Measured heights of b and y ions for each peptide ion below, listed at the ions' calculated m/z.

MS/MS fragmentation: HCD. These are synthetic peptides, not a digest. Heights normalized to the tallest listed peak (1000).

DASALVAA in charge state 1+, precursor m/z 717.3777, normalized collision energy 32
161.092; 49 <y2> | 187.071; 123 <b2> | 260.160; 49 <y3> | 274.103; 210 <b3> | 345.140; 1000 <b4>
458.225; 963 <b5> | 557.293; 136 <b6>

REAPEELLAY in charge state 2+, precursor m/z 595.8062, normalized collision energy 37
182.081; 360 <y1> | 253.118; 150 <y2> | 286.151; 20 <b2> | 292.145; 30 <b5 2+> | 356.667; 40 <b6 2+>
357.188; 60 <b3> | 583.283; 160 <b5> | 712.326; 1000 <b6> | 825.410; 800 <b7> | 938.494; 210 <b8>
1009.531; 70 <b9>

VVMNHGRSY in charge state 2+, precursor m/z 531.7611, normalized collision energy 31
182.081; 70 <y1> | 199.144; 460 <b2> | 310.151; 130 <y5 2+> | 330.185; 30 <b3> | 367.172; 210 <y6 2+>
397.708; 60 <b7 2+> | 425.214; 20 <y3> | 432.693; 830 <y7 2+> | 441.224; 50 <b8 2+> | 444.228; 20 <b4>
482.236; 790 <y4> | 581.286; 50 <b5> | 619.295; 320 <y5> | 733.338; 410 <y6> | 864.378; 1000 <y7>
963.447; 60 <y8>

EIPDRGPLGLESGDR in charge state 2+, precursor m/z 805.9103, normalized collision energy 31
175.119; 440 <y1> | 243.134; 50 <b2> | 290.146; 10 <y2> | 347.167; 20 <y3> | 434.199; 270 <y4>
563.242; 30 <y5> | 578.807; 1000 <y11 2+> | 611.315; 90 <b5> | 636.321; 20 <y12 2+> | 668.336; 30 <b6>
676.326; 440 <y6> | 684.847; 310 <y13 2+> | 733.348; 90 <y7> | 741.389; 840 <y14 2+> | 878.473; 30 <b8>
935.495; 30 <b9> | 943.484; 60 <y9> | 1000.506; 210 <y10> | 1048.579; 30 <b10> | 1177.621; 140 <b11>
1264.653; 20 <b12> | 1436.702; 240 <b14>

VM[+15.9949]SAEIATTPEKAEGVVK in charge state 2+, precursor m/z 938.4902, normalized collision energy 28
147.113; 111 <y1> | 246.181; 222 <y2> | 247.111; 333 <b2> | 334.143; 222 <b3> | 402.271; 222 <y4>
534.223; 333 <b5> | 647.307; 222 <b6> | 671.882; 111 <y13 2+> | 718.344; 222 <b7> | 730.446; 111 <y7>
815.438; 444 <y16 2+> | 888.956; 222 <y17 2+> | 920.439; 222 <b9> | 956.541; 1000 <y9> | 1057.589; 444 <y10>
1158.636; 667 <y11> | 1229.674; 1000 <y12> | 1342.758; 333 <y13> | 1471.800; 222 <y14>

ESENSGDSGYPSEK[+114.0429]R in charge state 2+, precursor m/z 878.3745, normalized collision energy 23
175.119; 70 <y1> | 417.257; 80 <y2> | 460.167; 30 <b4> | 546.299; 20 <y3> | 547.199; 60 <b5>
604.221; 20 <b6> | 633.331; 30 <y4> | 648.794; 20 <y11 2+> | 705.816; 120 <y12 2+> | 719.248; 120 <b7>
730.384; 1000 <y5> | 770.337; 120 <y13 2+> | 806.280; 30 <b8> | 813.853; 60 <y14 2+> | 863.301; 40 <b9>
893.448; 100 <y6> | 950.469; 160 <y7> | 1026.365; 290 <b10> | 1037.501; 180 <y8> | 1152.528; 60 <y9>
1209.549; 170 <y10> | 1296.582; 120 <y11> | 1339.492; 40 <b13> | 1410.624; 40 <y12> | 1581.630; 30 <b14>

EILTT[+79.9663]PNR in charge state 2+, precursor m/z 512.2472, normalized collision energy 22
175.119; 90 <y1> | 243.134; 460 <b2> | 289.162; 40 <y2> | 334.642; 310 <y5 2+> | 356.218; 110 <b3>
386.215; 530 <y3> | 391.184; 1000 <y6 2+> | 457.266; 50 <b4> | 567.229; 530 <y4> | 668.276; 950 <y5>
781.360; 910 <y6>

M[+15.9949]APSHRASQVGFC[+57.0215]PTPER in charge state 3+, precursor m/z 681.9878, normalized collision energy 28
175.119; 53 <y1> | 219.080; 132 <b2> | 300.161; 26 <y5 2+> | 401.214; 53 <y3> | 491.730; 158 <b9 2+>
541.264; 132 <b10 2+> | 569.775; 132 <b11 2+> | 599.315; 368 <y5> | 643.309; 79 <b12 2+> | 723.324; 105 <b13 2+>
759.345; 158 <y6> | 821.399; 53 <y14 2+> | 822.375; 26 <b15 2+> | 864.915; 53 <y15 2+> | 906.414; 79 <y7>
913.442; 1000 <y16 2+> | 948.960; 79 <y17 2+> | 963.435; 184 <y8> | 1062.504; 53 <y9>

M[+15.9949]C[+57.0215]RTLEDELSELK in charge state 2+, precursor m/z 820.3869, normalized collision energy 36
147.113; 1000 <y1> | 260.197; 960 <y2> | 389.239; 80 <y3> | 461.691; 410 <b7 2+> | 476.271; 460 <y4>
526.213; 580 <b8 2+> | 626.271; 80 <b10 2+> | 678.306; 80 <b5> | 718.398; 100 <y6> | 807.349; 210 <b6>
922.376; 500 <b7> | 1051.418; 890 <b8> | 1164.502; 200 <b9> | 1251.534; 130 <b10> | 1380.577; 450 <b11>

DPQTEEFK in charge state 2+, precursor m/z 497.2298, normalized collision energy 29
147.113; 230 <y1> | 213.087; 280 <b2> | 294.181; 590 <y2> | 327.161; 30 <y5 2+> | 341.146; 130 <b3>
391.190; 60 <y6 2+> | 423.224; 150 <y3> | 439.716; 1000 <y7 2+> | 442.193; 60 <b4> | 552.266; 220 <y4>
571.236; 30 <b5> | 653.314; 860 <y5> | 700.278; 80 <b6> | 781.373; 520 <y6> | 847.347; 30 <b7>
878.425; 30 <y7>